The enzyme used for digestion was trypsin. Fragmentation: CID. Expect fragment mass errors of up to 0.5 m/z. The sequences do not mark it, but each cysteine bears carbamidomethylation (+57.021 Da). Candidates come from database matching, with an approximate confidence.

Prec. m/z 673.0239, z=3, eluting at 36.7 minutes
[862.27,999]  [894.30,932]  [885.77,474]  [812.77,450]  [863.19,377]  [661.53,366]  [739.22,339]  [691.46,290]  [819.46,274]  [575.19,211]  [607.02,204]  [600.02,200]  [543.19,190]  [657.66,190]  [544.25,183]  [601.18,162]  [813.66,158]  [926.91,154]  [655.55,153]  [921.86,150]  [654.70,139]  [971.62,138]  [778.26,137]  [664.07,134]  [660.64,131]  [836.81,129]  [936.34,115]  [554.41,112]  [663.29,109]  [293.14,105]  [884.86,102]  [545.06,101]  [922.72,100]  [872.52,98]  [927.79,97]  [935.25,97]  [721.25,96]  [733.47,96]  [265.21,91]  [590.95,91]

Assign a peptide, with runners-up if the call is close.
MVDGIRSLVNLQNNSQTK - very high

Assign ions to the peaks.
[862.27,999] [?]  [894.30,932] [y16++]  [885.77,474] [b16++]  [812.77,450] [b15-H2O++]  [863.19,377] [?]  [661.53,366] [?]  [739.22,339] [?]  [691.46,290] [y6]  [819.46,274] [y7]  [575.19,211] [?]  [607.02,204] [?]  [600.02,200] [b11++]  [543.19,190] [?]  [657.66,190] [?]  [544.25,183] [?]  [601.18,162] [?]  [813.66,158] [?]  [926.91,154] [?]  [655.55,153] [?]  [921.86,150] [?]  [654.70,139] [?]  [971.62,138] [b9]  [778.26,137] [b14++]  [664.07,134] [b12++]  [660.64,131] [?]  [836.81,129] [y15++]  [936.34,115] [b17++]  [554.41,112] [?]  [663.29,109] [?]  [293.14,105] [?]  [884.86,102] [?]  [545.06,101] [?]  [922.72,100] [?]  [872.52,98] [b8]  [927.79,97] [?]  [935.25,97] [?]  [721.25,96] [b13++]  [733.47,96] [?]  [265.21,91] [?]  [590.95,91] [?]

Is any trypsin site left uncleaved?
1 skipped, after R6.